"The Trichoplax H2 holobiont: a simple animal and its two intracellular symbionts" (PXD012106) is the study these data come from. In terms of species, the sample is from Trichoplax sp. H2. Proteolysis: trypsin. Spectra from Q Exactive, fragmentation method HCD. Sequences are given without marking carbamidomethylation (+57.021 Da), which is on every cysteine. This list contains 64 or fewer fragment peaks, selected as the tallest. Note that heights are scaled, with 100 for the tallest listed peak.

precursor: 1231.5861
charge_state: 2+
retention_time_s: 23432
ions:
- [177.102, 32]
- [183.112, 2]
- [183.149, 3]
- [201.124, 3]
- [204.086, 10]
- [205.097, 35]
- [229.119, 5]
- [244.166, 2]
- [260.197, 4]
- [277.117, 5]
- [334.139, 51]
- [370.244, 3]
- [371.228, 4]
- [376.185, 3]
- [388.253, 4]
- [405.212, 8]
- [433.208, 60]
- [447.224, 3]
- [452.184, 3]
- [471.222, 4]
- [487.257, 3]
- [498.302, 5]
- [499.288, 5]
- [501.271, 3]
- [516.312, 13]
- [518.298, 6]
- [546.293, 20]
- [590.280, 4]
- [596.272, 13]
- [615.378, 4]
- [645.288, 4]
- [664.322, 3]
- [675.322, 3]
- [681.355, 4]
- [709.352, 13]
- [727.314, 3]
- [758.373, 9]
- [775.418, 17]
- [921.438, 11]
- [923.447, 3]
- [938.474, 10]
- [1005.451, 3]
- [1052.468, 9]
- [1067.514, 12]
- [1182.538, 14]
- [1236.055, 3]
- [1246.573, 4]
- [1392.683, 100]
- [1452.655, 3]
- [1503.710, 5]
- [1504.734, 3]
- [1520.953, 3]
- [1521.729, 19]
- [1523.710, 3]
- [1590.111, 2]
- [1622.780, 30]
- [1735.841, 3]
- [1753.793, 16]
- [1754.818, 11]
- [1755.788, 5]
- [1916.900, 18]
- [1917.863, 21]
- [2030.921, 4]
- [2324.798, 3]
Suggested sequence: GFEVIYMTEPIDEYCVQQLK (0.99)
Modifications: only the fixed ones; Matched intensity: 81%; Backbone bonds with an ion: 16 of 19; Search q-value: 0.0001; Protein match: Hsp90 (TRIADDRAFT_57068, B3S0J1); Measured neutral mass: 2461.158 Da; Residues the ladder does not order: G1-F2, P10-I11, L19-K20
Annotation:
- y11+, 1392.68
- b4+, 433.21
- b3+, 334.14
- b2+, 205.10
- a2+, 177.10
- y13+, 1622.78
- b5+, 546.29
- y12+, 1521.73
- y15+, 1916.90
- y6+, 775.42
- y14+, 1753.79
- y9+, 1182.54
- y4+, 516.31
- b6+, 709.35
- y8+, 1067.51
- y7-NH3+, 921.44
- y7+, 938.47
- b9-H2O+, 1052.47
- y6-NH3+, 758.37
- a4+, 405.21
- a5+, 518.30
- y4-H2O+, 498.30
- int. FE, 277.12
- int. EV, 229.12
- y4-NH3+, 499.29
- y12-H2O+, 1503.71
- y5+, 615.38
- a6+, 681.36
- y2+, 260.20
- y3+, 388.25
- y3-NH3+, 371.23
- int. EV-CO, 201.12
- int. FEV, 376.19
- b8-H2O+, 923.45
- y3-H2O+, 370.24